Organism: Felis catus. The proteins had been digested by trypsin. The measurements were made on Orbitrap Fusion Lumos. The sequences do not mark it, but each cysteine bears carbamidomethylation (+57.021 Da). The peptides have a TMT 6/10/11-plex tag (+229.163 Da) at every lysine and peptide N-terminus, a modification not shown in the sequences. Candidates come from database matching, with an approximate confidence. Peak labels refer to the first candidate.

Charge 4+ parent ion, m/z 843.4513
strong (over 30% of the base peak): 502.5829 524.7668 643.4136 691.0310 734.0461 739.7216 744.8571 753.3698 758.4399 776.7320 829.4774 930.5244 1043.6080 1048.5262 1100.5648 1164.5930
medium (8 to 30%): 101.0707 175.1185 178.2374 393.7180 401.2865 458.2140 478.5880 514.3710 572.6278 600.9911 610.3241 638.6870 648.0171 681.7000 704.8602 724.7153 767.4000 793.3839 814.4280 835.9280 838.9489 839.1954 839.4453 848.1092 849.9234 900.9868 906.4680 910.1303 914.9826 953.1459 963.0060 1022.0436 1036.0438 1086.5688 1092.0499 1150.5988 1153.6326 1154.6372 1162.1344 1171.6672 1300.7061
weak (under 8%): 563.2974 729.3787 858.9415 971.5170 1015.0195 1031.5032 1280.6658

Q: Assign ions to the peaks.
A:
- 101.0707: imm. Q
- 175.1185: y_1
- 393.7180: b_5^2
- 401.2865: y_3
- 458.2140: int DWR
- 502.5829: b_10^3
- 514.3710: y_4
- 524.7668: b_7^2
- 572.6278: b_12^3
- 610.3241: b_13^3
- 643.4136: y_5
- 648.0171: b_14^3
- 691.0310: b_15^3
- 734.0461: b_16^3
- 744.8571: b_10-NH3^2
- 753.3698: b_10^2
- 758.4399: y_6
- 776.7320: b_17^3
- 793.3839: b_11-NH3^2
- 814.4280: b_18^3
- 829.4774: y_7
- 838.9489: parent-H2O^4
- 839.1954: parent-NH3^4
- 839.4453: parent-NH3^4+i
- 848.1092: b_19^3
- 849.9234: b_12-NH3^2
- 906.4680: b_13-NH3^2
- 910.1303: b_21^3
- 914.9826: b_13^2
- 930.5244: y_8
- 953.1459: b_22^3
- 963.0060: b_14-NH3^2
- 971.5170: b_14^2
- 1031.5032: b_7-NH3
- 1036.0438: b_15^2
- 1043.6080: y_9
- 1048.5262: b_7
- 1092.0499: b_16-NH3^2
- 1100.5648: b_16^2
- 1153.6326: y_19-NH3^2
- 1154.6372: y_10-NH3
- 1162.1344: y_19^2
- 1164.5930: b_17^2
- 1171.6672: y_10
- 1300.7061: y_11

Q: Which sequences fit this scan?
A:
1. SSRPEFDWRDPLLLEEQLTADEILIR (very strong, 99%)

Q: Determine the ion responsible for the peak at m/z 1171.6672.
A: m/z 1171.6672 is assigned as y_10, that is, the last 10 residues (QLTADEILIR), charge 1+.

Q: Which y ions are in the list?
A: y1, y3, y4, y5, y6, y7, y8, y9, y10, y11 and y19.

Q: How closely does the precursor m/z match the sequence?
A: The calculated value is m/z 843.4516, and the resulting error is -0.3 ppm.